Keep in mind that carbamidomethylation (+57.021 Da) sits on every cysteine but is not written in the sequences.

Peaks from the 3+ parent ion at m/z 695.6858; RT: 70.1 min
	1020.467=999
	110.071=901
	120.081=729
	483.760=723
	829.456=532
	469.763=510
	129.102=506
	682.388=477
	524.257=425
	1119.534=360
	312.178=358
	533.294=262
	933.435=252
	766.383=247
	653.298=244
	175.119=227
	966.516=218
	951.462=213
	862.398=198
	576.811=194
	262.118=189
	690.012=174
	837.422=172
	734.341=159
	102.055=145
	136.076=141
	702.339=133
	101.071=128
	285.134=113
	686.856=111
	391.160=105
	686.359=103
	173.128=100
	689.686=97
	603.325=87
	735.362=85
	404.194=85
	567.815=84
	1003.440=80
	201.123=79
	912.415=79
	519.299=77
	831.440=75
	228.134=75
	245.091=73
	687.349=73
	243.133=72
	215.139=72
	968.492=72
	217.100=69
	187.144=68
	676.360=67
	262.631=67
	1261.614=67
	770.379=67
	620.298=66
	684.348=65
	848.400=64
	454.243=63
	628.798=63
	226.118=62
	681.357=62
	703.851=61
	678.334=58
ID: SLLRPDFHVSAQNCWVR (prob. 99%)
Elemental formula: C92H141N29O25S | Calculated mass: 2084.0374 Da | Mass error: -0.9 ppm | Backbone bonds with an ion: 10 of 16 | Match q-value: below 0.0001
Fragment assignments: y8+ 1020.467, imm(H) 110.071, imm(F) 120.081, b8++ 483.760, b7+ 829.456, b6+ 682.388, y9+ 1119.534, b9++ 533.294, y7+ 933.435, y1+ 175.119, b8+ 966.516, y6+ 862.398, b10++ 576.811, precursor-NH3+++ 690.012, y5+ 734.341, y11++ 702.339, imm(Q) 101.071, int. FH 285.134, a2+ 173.128, precursor-H2O+++ 689.686, b11-H2O++ 603.325, y8-NH3+ 1003.440, b2+ 201.123, b12++ 676.360, y4+ 620.298, y10++ 628.798

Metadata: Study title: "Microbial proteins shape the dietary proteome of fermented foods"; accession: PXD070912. Conditions of this sample: material: tempeh; extract: SDS lysate, S-Trap tryptic peptides. For digestion, trypsin was used. The fragmentation method was HCD, and the measurements were made on Orbitrap Exploris 480.